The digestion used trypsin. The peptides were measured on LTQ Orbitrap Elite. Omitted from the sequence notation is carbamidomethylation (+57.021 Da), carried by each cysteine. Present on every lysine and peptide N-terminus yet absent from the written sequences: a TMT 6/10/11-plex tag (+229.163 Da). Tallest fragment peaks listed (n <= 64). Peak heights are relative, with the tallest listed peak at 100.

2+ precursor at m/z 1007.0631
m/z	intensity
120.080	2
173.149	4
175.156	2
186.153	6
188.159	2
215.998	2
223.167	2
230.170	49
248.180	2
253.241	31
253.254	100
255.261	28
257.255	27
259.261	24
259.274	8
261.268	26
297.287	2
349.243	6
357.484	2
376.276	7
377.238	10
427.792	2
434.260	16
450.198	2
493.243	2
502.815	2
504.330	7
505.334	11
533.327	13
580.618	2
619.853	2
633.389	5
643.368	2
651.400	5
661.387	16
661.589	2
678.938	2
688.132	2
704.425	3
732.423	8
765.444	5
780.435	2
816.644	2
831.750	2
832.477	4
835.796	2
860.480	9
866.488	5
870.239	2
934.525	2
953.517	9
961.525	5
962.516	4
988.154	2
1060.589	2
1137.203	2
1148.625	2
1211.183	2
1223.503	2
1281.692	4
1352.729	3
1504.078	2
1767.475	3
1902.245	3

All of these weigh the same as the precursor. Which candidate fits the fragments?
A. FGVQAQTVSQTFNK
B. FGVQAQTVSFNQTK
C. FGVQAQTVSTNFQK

Selected: C, FGVQAQTVSTNFQK. For the b and y ions, the match counts are 13 for A, 13 for B and 16 for C.

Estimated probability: 0.99
What each peak is:
- 230.170: tag ion
- 434.260: b2
- 661.387: b4
- 533.327: b3
- 505.334: a3
- 377.238: b1
- 953.517: y6
- 860.480: b6
- 732.423: b5
- 504.330: y2
- 376.276: y1
- 349.243: a1
- 765.444: y4
- 961.525: b7
- 633.389: y3-18
- 866.488: y5
- 651.400: y3
- 1281.692: y9
- 1352.729: y10
- 704.425: a5
- 1060.589: b8
- 120.080: imm F
- 643.368: b4-18
- 450.198: internal STNF